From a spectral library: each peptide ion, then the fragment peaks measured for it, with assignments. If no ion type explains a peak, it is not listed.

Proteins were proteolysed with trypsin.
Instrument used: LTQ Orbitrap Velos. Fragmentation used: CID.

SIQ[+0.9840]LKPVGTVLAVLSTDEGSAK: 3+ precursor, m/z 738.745
> (305.181, 7) <y3>
> (362.201, 6) <y4>
> (371.226, 4) <Q[+0.9840]LK internal>
> (491.244, 7) <y5>
> (569.347, 6) <b11(2+)>
> (571.344, 16) <b5>
> (604.864, 16) <b12(2+)>
> (606.272, 34) <y6>
> (654.400, 40) <b13(2+)>
> (689.309, 3) <y7-H2O>
> (701.935, 7) <b14-H2O(2+)>
> (707.320, 35) <y7>
> (710.940, 100) <b14(2+)>
> (754.460, 10) <b15(2+)>
> (754.958, 14) <b15(2+)+i>
> (776.341, 7) <y8-H2O>
> (794.351, 59) <y8>
> (795.975, 27) <b16-H2O(2+)>
> (804.980, 4) <b16(2+)>
> (862.494, 9) <b17(2+)>
> (889.425, 4) <y9-H2O>
> (907.435, 17) <y9>
> (927.017, 11) <b18(2+)>
> (955.528, 16) <b19(2+)>
> (999.046, 10) <b20(2+)>
> (1006.512, 7) <y10>
> (1025.559, 3) <b21-H2O(2+)>
> (1034.561, 6) <b21(2+)>
Chance of being right: 90%

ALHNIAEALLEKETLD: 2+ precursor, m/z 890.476
> (436.227, 8) <b4>
> (472.277, 8) <KETL internal>
> (549.312, 16) <b5>
> (605.312, 18) <y5>
> (620.352, 9) <b6>
> (716.893, 23) <b13(2+)>
> (734.354, 15) <y6>
> (749.393, 18) <b7>
> (758.403, 21) <b14-H2O(2+)>
> (767.416, 54) <b14(2+)>
> (798.417, 30) <y14(2+)>
> (814.952, 50) <b15-H2O(2+)>
> (820.432, 17) <b8>
> (823.957, 100) <b15(2+)>
> (847.440, 18) <y7>
> (933.514, 32) <b9>
> (960.529, 8) <y8>
> (1031.566, 9) <y9>
> (1046.603, 25) <b10>
> (1175.639, 32) <b11>
> (1231.637, 19) <y11>
Chance of being right: 99%

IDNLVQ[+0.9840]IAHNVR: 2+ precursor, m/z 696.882
> (274.187, 5) <y2>
> (327.203, 6) <NLV internal>
> (343.160, 23) <b3>
> (388.229, 21) <y3>
> (428.251, 18) <a4>
> (442.230, 14) <DNLV internal>
> (456.245, 21) <b4>
> (469.264, 6) <y8(2+)>
> (525.288, 60) <y4>
> (525.807, 6) <y9(2+)>
> (538.290, 7) <b5-NH3>
> (555.313, 15) <b5>
> (574.315, 5) <y10-NH3(2+)>
> (582.827, 87) <y10(2+)>
> (596.325, 71) <y5>
> (640.340, 15) <y11(2+)>
> (667.329, 14) <b6-NH3>
> (684.354, 11) <b6>
> (709.410, 45) <y6>
> (769.443, 26) <a7>
> (780.413, 15) <b7-NH3>
> (797.440, 7) <b7>
> (838.452, 100) <y7>
> (851.449, 8) <b8-NH3>
> (868.481, 9) <b8>
> (937.518, 55) <y8>
> (1005.535, 13) <b9>
> (1119.586, 6) <b10>
> (1218.648, 9) <b11>
Chance of being right: 99%